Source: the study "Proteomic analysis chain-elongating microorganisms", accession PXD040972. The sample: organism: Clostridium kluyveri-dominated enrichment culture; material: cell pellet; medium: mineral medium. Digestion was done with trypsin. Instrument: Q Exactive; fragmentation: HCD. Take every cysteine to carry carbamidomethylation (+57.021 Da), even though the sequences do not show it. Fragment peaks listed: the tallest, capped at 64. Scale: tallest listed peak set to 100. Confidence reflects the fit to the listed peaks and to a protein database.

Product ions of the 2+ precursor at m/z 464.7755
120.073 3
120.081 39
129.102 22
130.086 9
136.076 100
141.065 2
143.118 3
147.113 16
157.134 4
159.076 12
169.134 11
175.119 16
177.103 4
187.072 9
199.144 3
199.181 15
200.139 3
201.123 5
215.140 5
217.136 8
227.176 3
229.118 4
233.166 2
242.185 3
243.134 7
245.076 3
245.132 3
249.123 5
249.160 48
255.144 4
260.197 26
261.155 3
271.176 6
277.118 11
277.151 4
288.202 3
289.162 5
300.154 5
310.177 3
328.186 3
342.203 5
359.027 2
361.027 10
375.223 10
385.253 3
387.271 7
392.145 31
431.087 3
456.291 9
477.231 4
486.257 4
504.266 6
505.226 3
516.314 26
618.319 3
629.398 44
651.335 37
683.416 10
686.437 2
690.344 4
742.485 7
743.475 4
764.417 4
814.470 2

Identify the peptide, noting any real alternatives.
DAIIEVLR - firm, 99%

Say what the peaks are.
159.076 is a2 | 175.119 is y1 | 187.072 is b2 | 271.176 is y2-17 | 288.202 is y2 | 300.154 is b3 | 387.271 is y3 | 516.314 is y4 | 629.398 is y5 | 742.485 is y6